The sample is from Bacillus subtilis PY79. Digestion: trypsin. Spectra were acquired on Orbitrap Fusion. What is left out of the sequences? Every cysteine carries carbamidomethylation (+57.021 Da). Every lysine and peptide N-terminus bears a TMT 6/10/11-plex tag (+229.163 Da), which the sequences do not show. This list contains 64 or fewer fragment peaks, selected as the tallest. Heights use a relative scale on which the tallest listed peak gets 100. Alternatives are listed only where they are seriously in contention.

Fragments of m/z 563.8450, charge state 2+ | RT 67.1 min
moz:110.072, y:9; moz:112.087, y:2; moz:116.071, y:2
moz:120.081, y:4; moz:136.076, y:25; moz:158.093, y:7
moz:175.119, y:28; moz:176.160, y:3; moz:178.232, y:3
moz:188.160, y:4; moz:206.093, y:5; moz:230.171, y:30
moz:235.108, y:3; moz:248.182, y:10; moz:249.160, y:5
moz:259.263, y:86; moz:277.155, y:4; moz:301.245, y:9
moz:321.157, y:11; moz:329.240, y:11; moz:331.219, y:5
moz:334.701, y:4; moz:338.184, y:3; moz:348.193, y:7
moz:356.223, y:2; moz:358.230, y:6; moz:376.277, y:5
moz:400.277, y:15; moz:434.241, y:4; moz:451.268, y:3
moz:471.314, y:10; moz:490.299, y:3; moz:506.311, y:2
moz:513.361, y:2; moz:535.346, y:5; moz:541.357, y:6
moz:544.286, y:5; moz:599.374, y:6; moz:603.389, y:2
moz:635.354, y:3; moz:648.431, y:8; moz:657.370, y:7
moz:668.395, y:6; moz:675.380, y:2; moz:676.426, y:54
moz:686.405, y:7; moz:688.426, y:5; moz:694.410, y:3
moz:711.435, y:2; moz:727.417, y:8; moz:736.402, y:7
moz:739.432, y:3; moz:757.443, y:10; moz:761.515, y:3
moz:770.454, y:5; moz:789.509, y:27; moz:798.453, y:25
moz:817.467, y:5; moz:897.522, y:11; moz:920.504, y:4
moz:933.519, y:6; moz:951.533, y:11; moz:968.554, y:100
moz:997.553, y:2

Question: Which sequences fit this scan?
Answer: VAYLLYR 98%

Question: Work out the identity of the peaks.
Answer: imm. R-17 at 112.087; imm. Y at 136.076; y1-17 at 158.093; y1 at 175.119; whole tag at 230.171; a1 at 301.245; y2-17 at 321.157; b1 at 329.240; y2 at 338.184; internal AYL at 348.193; b2 at 400.277; y3-17 at 434.241; y3 at 451.268; a3 at 535.346; a4 at 648.431; b4 at 676.426; y5 at 727.417; a5 at 761.515; b5 at 789.509; y6 at 798.453

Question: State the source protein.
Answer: DNA helicase IV (helD, O32215), residues 247 to 253.

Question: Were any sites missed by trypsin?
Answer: No missed cleavages.

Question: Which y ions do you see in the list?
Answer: y1, y2, y3, y5 and y6.